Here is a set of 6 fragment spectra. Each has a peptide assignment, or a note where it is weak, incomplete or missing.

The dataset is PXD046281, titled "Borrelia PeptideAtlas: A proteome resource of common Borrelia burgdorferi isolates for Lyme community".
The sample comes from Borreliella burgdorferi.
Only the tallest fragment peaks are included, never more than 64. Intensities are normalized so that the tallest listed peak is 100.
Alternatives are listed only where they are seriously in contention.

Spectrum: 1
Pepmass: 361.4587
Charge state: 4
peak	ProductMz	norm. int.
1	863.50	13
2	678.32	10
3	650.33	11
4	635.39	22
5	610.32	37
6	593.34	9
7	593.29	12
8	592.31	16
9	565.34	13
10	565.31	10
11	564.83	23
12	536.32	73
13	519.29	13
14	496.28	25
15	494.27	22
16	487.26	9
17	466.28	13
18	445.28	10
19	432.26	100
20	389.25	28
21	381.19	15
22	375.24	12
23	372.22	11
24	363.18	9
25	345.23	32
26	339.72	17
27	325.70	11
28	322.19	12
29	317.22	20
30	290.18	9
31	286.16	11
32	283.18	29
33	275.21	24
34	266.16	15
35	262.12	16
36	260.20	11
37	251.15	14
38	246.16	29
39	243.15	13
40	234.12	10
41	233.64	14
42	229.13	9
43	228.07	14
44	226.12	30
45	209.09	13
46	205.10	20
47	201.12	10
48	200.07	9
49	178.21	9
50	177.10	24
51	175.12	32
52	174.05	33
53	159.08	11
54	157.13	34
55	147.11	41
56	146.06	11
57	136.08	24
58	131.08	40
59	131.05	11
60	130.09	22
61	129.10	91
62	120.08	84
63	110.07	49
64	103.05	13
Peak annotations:
mz,ion
110.07,imm. H
120.08,imm. F
129.10,y1-H2O
130.09,y1-NH3
147.11,y1
226.12,b4^2+
275.21,y2
322.19,int. AIH
372.22,y3-NH3
381.19,int. HKD
389.25,y3
432.26,y7^2+
494.27,int. IHKD
519.29,y4-NH3
536.32,y4
564.83,y9^2+
635.39,y5
863.50,y7
Possible peptides: {"(ac)-SAIHKDIVFNKK at M+1": 0.90}

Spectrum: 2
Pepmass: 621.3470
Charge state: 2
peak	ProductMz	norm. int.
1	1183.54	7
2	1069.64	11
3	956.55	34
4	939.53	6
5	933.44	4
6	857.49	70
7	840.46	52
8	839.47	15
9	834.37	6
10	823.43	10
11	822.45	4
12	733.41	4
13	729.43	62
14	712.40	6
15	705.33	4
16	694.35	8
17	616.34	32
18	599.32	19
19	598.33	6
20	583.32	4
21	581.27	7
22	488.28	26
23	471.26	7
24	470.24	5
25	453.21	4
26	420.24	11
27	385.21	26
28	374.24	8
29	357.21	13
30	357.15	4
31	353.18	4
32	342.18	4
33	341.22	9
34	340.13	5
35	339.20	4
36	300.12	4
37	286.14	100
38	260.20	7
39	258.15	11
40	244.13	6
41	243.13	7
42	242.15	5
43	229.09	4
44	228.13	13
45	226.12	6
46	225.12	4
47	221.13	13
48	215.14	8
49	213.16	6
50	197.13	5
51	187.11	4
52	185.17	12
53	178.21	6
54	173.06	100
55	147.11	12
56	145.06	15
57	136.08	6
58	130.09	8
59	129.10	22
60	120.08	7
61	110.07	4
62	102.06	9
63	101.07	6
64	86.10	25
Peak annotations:
mz,ion
86.10,imm. L/I
101.07,imm. Q
102.06,imm. E
129.10,y1-H2O
130.09,y1-NH3
147.11,y1
185.17,int. LV-CO
213.16,int. LV
228.13,int. VQ
229.09,int. NN
242.15,int. QL
260.20,y2
341.22,int. LVQ
342.18,int. NNL
357.15,int. QNN
357.21,y3-NH3
374.24,y3
470.24,int. LQNN
471.26,y4-NH3
488.28,y4
599.32,y5-NH3
616.34,y5
712.40,y6-NH3
729.43,y6
840.46,y7-NH3
857.49,y7
939.53,y8-NH3
956.55,y8
1069.64,y9
Possible peptides: {"(ac)-ELVQLQNNLK at M+1": 0.99}

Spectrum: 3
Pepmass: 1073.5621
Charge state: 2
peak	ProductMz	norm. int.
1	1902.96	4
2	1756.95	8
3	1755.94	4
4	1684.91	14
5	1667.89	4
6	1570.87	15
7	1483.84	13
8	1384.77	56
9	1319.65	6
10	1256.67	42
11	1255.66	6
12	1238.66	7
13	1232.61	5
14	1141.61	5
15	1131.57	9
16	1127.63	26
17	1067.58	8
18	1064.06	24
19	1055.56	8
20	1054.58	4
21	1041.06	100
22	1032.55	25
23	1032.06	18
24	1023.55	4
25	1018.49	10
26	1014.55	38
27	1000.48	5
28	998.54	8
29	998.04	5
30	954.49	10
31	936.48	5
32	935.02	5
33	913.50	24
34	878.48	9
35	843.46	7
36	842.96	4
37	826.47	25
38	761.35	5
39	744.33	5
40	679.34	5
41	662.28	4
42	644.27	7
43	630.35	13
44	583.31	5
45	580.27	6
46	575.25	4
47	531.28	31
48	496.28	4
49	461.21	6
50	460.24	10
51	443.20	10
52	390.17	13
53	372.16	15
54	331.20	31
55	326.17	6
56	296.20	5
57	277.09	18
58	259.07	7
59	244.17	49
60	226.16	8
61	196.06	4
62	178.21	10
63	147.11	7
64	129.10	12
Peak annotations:
mz,ion
129.10,y1-H2O
147.11,y1
226.16,y2-H2O
244.17,y2
259.07,b2-H2O
277.09,b2
296.20,int. PVV
326.17,b3-CH4SO
331.20,y3
372.16,b3-H2O
390.17,b3
443.20,b4-H2O
460.24,y4
461.21,b4
496.28,int. PVVAE
531.28,y5
575.25,b5
583.31,int. PVVAES
630.35,y6
644.27,b6-H2O
662.28,b6
744.33,b7-NH3
761.35,b7
826.47,y8
842.96,y16^2+
843.46,y16^2+ M+1
878.48,y17^2+
913.50,y9
935.02,y18^2+
954.49,b9-CH4SO
1000.48,b9-H2O
1014.55,y10
1018.49,b9
1041.06,p-CH4SO^2+
1064.06,p-H2O^2+
1067.58,b10-CH4SO
1127.63,y11
1131.57,b10
1232.61,b11
1238.66,y12-H2O
1255.66,b12-CH4SO
1256.67,y12
1319.65,b12
1384.77,y13
1483.84,y14
1570.87,y15
1684.91,y16
1755.94,y17
1756.95,y17 M+1
Possible peptides: {"EM(ox)LANSVKELTSPVVAESPK at M+1": 0.99}
Protein: Outer surface protein C (ospC, Q44977)
Protein positions: 190-209
Taxon: Borreliella burgdorferi

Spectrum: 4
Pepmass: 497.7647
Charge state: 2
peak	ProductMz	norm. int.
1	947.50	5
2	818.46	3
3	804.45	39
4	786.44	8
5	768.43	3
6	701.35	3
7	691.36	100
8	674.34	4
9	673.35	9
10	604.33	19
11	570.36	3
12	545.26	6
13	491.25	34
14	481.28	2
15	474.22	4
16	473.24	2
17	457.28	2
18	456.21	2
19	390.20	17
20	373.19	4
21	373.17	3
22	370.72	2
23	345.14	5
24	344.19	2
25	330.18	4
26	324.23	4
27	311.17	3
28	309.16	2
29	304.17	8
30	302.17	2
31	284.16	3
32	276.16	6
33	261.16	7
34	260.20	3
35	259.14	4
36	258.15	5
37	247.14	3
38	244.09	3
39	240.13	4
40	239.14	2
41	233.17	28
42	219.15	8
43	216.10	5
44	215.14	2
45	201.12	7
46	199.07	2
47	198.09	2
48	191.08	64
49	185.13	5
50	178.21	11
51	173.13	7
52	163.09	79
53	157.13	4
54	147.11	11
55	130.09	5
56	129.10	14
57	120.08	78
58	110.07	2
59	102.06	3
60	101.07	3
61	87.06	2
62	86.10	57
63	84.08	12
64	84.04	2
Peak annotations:
mz,ion
84.04,imm. E-H2O
84.08,imm. K-NH3
86.10,imm. L/I
87.06,imm. N
102.06,imm. E
120.08,imm. F
129.10,y1-H2O
130.09,y1-NH3
147.11,y1
173.13,int. LS-CO
198.09,int. TN-H2O
201.12,int. LS
215.14,int. LT
216.10,int. TN
244.09,int. NE
258.15,y2-H2O
276.16,y2
284.16,int. SLT-H2O
302.17,int. SLT
345.14,int. TNE
373.17,y3-NH3
390.20,b3
473.24,y4-H2O
474.22,y4-NH3
491.25,y4
604.33,b5
673.35,y6-H2O
674.34,y6-NH3
691.36,y6
701.35,b6-NH3
786.44,y7-H2O
804.45,y7
Possible peptides: {"(ac)-FLSLTNEK at M+1": 0.90}

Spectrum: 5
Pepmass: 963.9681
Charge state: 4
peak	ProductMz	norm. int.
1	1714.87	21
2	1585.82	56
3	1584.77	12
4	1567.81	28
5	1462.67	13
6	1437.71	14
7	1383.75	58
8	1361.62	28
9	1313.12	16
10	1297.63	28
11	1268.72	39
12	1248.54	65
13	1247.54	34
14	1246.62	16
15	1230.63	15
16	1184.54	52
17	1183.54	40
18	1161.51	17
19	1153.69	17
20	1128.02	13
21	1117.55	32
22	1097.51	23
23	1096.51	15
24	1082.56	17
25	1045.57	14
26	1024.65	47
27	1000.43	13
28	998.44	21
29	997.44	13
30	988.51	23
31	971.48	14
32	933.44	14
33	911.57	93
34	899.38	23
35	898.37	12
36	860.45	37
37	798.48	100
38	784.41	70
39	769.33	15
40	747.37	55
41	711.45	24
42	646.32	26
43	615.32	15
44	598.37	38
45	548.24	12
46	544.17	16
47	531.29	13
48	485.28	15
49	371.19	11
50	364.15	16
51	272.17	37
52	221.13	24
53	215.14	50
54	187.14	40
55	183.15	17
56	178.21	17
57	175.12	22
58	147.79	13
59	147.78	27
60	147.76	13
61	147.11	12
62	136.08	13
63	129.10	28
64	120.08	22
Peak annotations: -
Possible peptides: no confident match

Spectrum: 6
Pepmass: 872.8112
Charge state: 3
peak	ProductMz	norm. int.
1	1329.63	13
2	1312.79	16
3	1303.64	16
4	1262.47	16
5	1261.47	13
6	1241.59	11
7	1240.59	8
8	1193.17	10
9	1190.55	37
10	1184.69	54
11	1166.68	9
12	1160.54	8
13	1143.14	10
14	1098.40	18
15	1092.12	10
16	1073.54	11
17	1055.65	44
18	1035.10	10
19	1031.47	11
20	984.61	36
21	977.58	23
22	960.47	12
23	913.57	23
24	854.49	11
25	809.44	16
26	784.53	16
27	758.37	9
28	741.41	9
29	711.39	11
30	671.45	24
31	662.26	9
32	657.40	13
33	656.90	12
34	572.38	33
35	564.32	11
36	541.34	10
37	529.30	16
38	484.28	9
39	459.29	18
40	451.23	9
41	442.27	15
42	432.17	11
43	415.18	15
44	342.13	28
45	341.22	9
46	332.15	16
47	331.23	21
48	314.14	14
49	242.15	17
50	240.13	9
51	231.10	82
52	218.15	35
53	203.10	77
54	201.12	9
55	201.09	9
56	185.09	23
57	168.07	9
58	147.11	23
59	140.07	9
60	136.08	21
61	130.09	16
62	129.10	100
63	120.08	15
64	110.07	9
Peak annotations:
mz,ion
129.10,y1-H2O
130.09,y1-NH3
147.11,y1
201.09,int. EA
201.12,y2-NH3
203.10,a2
218.15,y2
231.10,b2
242.15,int. LQ
314.14,b3-H2O
331.23,y3
332.15,b3
341.22,int. VLQ
415.18,b4-H2O
432.17,int. TTNN(deam)
442.27,y4-NH3
459.29,y4
572.38,y5
656.90,y12^2+
657.40,y12^2+ M+1
662.26,b6
671.45,y6
784.53,y7
854.49,y16-NH3^2+
913.57,y8
977.58,y18^2+
984.61,y9
1035.10,y19^2+
1055.65,y10
1092.12,y20^2+
1166.68,y11-H2O
1184.69,y11
1190.55,b11
1193.17,y22^2+
1303.64,b12
1312.79,y12
Possible peptides: {"TETTNN(deam)TKLADIKEAAELVLQIAK at M+1": 0.90, "TETTN(deam)NTKLADIKEAAELVLQIAK at M+1": 0.05}